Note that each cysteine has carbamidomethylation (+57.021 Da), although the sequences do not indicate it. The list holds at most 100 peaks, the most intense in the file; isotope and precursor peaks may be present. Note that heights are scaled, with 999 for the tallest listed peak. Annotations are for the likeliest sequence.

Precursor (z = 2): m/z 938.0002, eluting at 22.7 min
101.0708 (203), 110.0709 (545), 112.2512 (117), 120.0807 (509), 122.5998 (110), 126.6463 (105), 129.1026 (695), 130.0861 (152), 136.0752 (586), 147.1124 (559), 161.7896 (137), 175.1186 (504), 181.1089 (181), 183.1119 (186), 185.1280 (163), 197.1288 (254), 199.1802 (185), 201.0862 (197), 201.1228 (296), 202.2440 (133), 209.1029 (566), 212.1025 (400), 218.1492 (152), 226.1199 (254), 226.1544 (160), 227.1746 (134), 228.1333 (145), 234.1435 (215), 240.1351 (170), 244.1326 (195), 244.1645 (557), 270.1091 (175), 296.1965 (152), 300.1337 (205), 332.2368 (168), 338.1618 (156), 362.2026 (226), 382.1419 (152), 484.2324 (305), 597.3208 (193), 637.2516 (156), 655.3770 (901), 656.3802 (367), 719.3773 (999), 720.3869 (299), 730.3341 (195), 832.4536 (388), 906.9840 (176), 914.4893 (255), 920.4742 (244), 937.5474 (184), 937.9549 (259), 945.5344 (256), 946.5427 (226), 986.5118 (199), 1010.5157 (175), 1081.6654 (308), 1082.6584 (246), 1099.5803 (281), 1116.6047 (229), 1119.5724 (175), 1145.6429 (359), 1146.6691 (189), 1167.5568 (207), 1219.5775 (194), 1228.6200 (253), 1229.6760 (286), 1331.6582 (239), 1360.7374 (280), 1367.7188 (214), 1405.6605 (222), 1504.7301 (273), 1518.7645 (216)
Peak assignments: y1-H2O (129.1026); y1-NH3 (130.0861); y1 (147.1124); y2-NH3 (201.1228); b3-H2O (212.1025); y2 (218.1492); y4 (362.2026); y7-CH4SO (655.3770); y7-CH4SO isotope (656.3802); y7 (719.3773); y7 isotope (720.3869); b8 (730.3341); y8 (832.4536); y9 (945.5344); y9 isotope (946.5427); y11-CH4SO (1081.6654); y11 (1145.6429)
First choice: ASAESGNLSILLPM(ox)ISGAK, 0.90
Modifications: oxidation on M14
Molecular formula: C80H139N21O28S
Calculated monoisotopic mass: 1873.9819 Da
Explained intensity: 34%
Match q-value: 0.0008
Protein match: phosphoenolpyruvate--protein phosphotransferase (VC_0672, Q9KU52)
Organism: Vibrio cholerae

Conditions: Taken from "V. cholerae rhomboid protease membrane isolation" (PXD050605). Species: Vibrio cholerae O1 biovar El Tor str. N16961. Sample conditions: strain: N16961; material: membrane fraction; fraction: gel band 10. The peptides result from digestion with trypsin. Instrument | Orbitrap Fusion Lumos.